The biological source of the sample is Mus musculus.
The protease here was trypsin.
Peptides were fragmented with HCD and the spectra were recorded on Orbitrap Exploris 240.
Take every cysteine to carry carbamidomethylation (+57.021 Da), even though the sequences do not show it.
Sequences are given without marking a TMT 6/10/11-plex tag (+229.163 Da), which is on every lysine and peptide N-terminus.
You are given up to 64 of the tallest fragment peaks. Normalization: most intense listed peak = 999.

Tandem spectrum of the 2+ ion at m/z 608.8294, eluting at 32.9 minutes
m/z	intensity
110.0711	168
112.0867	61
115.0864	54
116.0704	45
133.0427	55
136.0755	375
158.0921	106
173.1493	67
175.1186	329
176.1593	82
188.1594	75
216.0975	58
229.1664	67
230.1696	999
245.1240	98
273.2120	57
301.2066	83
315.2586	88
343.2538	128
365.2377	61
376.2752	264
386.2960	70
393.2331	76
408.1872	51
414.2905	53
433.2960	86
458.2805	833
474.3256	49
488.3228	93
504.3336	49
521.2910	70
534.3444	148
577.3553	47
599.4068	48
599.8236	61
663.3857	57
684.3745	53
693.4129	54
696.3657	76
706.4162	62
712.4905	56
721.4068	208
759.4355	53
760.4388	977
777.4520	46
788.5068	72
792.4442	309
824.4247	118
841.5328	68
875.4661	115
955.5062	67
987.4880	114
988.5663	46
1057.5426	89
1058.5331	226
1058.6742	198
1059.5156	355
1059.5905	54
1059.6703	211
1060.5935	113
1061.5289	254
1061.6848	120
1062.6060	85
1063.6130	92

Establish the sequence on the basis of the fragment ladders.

The 2+ precursor at m/z 608.8294 corresponds to a neutral mass of 1215.644 Da.

Stepping through the y ions from the C-terminus, beginning from water plus a proton (19.018):
y1 175.1186: +156.1008 = R
y ion 696.3657: +521.2471 = a gap (residues unknown)
y ion 824.4247: +128.0590 = Q
MH+ exceeds the last y ion by 392.23, corresponding to Y with the terminal +229.16

b series from the N-terminal end, starting value H+ (1.007):
b1 393.2331: +392.2258 = Y with the terminal +229.16
b2 521.2910: +128.0579 = Q
b4 721.4068: +200.1158 = a gap, perhaps L/I + S, or T + V
b5 792.4442: +71.0374 = A
b6 955.5062: +163.0620 = Y
From the last b ion up to MH+ less water: 243.13 = a gap, perhaps R + S

Given the precursor mass, the b ion at 955.5062 and the y ion at 175.1186 break bonds that are 87.03 apart: S

These singly charged ions give only part of the sequence: YQ{200.1158}AYSR.

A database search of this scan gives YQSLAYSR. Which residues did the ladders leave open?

200.1158 = SL (calculated 200.116)
Its calculated mass is 1215.645 Da, and the precursor gives 1215.644.

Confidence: 0.99
Labelled peaks:
112.0867 imm R-NH3
136.0755 imm Y
158.0921 y1-NH3
175.1186 y1
230.1696 cleaved tag
245.1240 y2-NH3
365.2377 a1
393.2331 b1
408.1872 y3-NH3
521.2910 b2
599.8236 precursor-H2O++
693.4129 a4
696.3657 y6
721.4068 b4
792.4442 b5
824.4247 y7
955.5062 b6
Probably co-isolated: LDPETGK, charge 2, m/z 609.36; its peaks: y1 376.2752, y2 433.2960, b2 458.2805, y3 534.3444, y4 663.3857, b4 684.3745, y5 760.4388, y6 875.4661